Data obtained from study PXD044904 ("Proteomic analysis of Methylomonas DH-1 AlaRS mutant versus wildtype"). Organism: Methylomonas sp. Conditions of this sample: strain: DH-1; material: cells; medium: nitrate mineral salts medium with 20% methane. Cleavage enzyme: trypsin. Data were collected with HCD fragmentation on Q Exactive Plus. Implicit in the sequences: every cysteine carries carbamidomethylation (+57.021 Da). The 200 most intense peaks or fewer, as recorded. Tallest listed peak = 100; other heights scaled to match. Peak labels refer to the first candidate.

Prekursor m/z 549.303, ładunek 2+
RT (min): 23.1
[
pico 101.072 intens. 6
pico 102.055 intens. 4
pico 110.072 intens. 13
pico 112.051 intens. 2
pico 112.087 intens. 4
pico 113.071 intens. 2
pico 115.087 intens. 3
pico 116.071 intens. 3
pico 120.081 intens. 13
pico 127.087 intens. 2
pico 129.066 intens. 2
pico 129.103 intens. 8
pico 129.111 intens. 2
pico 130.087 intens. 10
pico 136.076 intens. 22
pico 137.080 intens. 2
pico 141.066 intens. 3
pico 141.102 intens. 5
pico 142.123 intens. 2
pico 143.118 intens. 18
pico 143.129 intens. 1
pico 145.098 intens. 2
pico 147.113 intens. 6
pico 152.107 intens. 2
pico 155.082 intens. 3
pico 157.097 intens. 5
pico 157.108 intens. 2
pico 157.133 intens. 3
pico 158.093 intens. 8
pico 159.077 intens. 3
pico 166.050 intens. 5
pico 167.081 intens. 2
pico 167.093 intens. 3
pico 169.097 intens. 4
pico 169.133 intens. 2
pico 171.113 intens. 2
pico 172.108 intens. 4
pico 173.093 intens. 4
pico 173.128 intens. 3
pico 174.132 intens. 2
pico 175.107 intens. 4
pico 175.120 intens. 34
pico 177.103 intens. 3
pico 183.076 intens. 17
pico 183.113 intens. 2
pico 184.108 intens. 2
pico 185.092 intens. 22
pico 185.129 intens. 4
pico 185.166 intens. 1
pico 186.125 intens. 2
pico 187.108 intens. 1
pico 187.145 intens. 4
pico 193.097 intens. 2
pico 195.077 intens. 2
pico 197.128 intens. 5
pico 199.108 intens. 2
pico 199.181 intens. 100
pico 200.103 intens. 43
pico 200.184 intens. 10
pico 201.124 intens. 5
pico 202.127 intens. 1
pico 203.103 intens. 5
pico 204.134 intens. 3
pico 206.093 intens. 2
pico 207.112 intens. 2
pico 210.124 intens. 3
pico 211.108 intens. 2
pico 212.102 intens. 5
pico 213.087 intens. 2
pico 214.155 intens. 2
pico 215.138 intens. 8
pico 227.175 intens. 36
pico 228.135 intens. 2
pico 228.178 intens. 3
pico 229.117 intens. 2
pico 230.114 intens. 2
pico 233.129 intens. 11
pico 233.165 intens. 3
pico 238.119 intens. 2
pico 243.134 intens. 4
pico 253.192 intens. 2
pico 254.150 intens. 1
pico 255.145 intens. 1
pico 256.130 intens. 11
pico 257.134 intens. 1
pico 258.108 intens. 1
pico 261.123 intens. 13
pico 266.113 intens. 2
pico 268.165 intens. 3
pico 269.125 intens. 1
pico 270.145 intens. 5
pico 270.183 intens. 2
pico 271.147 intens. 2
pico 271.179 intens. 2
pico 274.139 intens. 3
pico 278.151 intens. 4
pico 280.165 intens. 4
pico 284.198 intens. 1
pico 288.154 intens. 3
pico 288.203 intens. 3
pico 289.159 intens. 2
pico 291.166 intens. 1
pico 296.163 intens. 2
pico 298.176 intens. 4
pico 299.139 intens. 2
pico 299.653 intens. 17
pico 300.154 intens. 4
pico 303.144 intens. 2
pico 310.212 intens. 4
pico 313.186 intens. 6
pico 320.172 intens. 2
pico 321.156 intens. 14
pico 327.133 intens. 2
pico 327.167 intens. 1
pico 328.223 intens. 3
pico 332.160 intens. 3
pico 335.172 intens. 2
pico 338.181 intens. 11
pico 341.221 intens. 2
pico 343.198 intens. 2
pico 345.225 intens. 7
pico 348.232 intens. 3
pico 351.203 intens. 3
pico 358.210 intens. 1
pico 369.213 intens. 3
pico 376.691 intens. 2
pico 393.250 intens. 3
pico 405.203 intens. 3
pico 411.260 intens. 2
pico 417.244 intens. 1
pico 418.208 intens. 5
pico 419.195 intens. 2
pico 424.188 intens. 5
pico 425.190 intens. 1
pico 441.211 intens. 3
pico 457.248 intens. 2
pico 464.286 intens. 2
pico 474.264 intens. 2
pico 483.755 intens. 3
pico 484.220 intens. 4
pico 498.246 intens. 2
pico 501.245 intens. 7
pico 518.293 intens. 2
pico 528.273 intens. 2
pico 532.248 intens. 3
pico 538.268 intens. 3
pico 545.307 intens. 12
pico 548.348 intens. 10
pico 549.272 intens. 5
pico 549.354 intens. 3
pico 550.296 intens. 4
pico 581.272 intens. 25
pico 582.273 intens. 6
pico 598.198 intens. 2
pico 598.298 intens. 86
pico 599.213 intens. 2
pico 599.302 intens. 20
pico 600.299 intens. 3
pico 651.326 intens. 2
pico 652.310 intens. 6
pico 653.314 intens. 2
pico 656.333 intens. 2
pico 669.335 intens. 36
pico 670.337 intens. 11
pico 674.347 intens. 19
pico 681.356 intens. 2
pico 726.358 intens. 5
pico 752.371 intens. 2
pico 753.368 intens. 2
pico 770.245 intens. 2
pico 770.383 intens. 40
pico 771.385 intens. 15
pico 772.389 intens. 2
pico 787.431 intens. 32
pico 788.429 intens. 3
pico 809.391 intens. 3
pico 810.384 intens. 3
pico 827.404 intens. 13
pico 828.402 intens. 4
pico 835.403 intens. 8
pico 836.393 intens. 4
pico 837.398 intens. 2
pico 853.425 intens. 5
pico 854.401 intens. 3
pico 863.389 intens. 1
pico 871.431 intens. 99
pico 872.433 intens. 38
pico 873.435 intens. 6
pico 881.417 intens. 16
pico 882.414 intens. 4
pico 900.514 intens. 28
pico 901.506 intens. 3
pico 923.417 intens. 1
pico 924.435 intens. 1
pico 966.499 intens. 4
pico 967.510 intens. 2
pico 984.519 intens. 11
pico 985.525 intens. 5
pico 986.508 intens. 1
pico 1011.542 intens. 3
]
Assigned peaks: y1 +R (175.12) | y2 +Y (338.18) | y3 +Y (501.25) | y4 +P (598.30) | y4²⁺ (299.65) | y5 +A (669.34) | y5²⁺ (335.17) | y6 +T (770.38) | y7 +T (871.43) | y8 +L (984.52) | b2 +LL (227.18) | b3 +T (328.22) | y1-H2O (157.11) | y1-NH3 (158.09) | y2-H2O (320.17) | y2-NH3 (321.16) | y3-NH3 (484.22) | y4-NH3 (581.27) | y5-NH3 (652.31) | y6-H2O (752.37) | y6-H2O²⁺ (376.69) | y7-H2O (853.43) | y7-NH3 (854.40) | y8-H2O (966.50) | y8-H2O²⁺ (483.76) | b3-H2O (310.21) | b4-H2O (411.26) | a2 (199.18) | int(AP-CO) (141.10) | int(TA-CO) (145.10) | int(TA-H2O) (155.08) | int(AP) (169.10) | int(TA) (173.09) | int(TT-CO) (175.11) | int(TT-H2O) (185.09) | int(LT-CO) (187.15) | int(LT-H2O) (197.13) | int(TT) (203.10) | int(LT) (215.14) | int(PY-CO) (233.13) | int(TTA-H2O) (256.13) | int(PY) (261.12) | int(TAP) (270.15) | int(TTA) (274.14) | int(YY-CO) (299.14) | int(YY) (327.13) | int(APY) (332.16) | int(PYY) (424.19) | immonium R-NH3 (112.09) | immonium Y (136.08) | immonium Y+i (137.08) | a2+i (200.18) | b2+i (228.18) | int(TTA-H2O)+i (257.13) | int(TAP)+i (271.15) | y4²⁺+i (300.15) | int(PYY)+i (425.19) | y4-NH3+i (582.27) | y4+i (599.30) | y4+2i (600.30) | y5-NH3+i (653.31) | y5+i (670.34) | y6-H2O+i (753.37) | y6+i (771.39) | y6+2i (772.39) | y7+i (872.43) | y7+2i (873.44) | y8-H2O+i (967.51) | y8+i (985.53)
Best match: LLTTAPYYR (confidence 99%)
Modified residues: none; Share of listed intensity explained: 60%; Bond coverage: 8 of 8; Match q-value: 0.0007; Neutral mass: 1096.591 Da